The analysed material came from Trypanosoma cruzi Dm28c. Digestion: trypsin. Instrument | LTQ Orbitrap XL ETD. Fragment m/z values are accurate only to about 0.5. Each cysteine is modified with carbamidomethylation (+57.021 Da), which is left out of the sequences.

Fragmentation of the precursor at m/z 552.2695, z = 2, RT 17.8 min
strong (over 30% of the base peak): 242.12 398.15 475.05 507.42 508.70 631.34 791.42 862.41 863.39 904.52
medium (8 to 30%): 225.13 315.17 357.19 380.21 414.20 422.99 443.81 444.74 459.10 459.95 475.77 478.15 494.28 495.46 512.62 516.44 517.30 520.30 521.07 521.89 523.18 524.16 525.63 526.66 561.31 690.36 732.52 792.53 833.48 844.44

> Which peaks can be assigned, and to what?
y4 (561.31) | y5 +E (690.36) | y6 +T (791.42) | y7 +A (862.41) | b2 +LQ (242.12) | y7-H2O (844.44) | b2-NH3 (225.13) | b4 or y3-H2O (414.20) | y6 M+1 (792.53) | y7 M+1 (863.39)

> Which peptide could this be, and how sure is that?
- LQATEEEQR 0.99

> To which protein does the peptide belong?
DUF7623 domain-containing protein (TCDM_08842, V5BG02), residues 531 to 539.

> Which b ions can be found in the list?
b2.

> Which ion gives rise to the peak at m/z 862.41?
m/z 862.41 represents y7, namely the last 7 residues (ATEEEQR), charge 1+.